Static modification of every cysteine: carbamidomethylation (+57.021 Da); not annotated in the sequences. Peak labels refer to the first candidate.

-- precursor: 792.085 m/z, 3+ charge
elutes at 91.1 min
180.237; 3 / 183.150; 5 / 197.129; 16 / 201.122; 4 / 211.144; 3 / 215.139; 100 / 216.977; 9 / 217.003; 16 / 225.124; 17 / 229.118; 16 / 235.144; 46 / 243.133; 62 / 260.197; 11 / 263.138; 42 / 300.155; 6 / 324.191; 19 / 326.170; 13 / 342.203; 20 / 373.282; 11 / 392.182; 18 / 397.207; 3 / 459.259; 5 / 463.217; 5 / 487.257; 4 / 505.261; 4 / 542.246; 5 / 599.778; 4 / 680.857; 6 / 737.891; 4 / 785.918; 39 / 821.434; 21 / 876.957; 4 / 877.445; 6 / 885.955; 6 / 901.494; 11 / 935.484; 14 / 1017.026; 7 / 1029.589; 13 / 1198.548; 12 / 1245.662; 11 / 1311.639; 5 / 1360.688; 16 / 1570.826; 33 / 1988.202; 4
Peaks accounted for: y2 260.197; y3 373.282; y8 901.494; y9 1029.589; y11 1245.662; y12 1360.688; y12++ 680.857; y14 1570.826; y14++ 785.918; y15++ 821.434; y16++ 885.955; y17++ 935.484; y18++ 1017.026; b2 243.133; b3 342.203; b4 505.261; y16-H2O++ 876.957; y16-NH3++ 877.445; b2-H2O 225.124; b3-H2O 324.191; b4-H2O 487.257; a2 215.139; PL-CO internal 183.150; VE-CO internal 201.122; PL internal 211.144; VE internal 229.118; VY-CO internal 235.144; VY internal 263.138; VEA internal 300.155; PLD internal 326.170; YVE internal 392.182; VEAP internal 397.207; YVEA internal 463.217; PLDTD internal 542.246
Putative IDs:
  EIVYVEAPLDTDKDGQLDLIK (0.99)
Mods: none
Formula: C106H172N24O37
Monoisotopic mass: 2373.2315 Da
Share of listed intensity explained: 89%
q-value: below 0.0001
Protein: Xaa-Pro dipeptidyl-peptidase (pepX, Q8DVS2)
Protein positions: 171-191
Measured neutral mass: 2373.233 Da

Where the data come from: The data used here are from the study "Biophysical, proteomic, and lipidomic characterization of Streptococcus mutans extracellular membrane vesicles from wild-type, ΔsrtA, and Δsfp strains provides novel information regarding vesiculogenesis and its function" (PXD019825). Taxon: Streptococcus mutans serotype C. Bligh and Dyer protein extraction, trypsin/Lys-C digestion, nanoLC on C18 with a 260 min gradient, Q Exactive HF Orbitrap, label-free, data-dependent acquisition. The sample: material: cytoplasmic membrane; medium: Terleckyj defined medium; genotype: sfp deletion. Cleavage enzyme: trypsin. Data acquired on Q Exactive HF.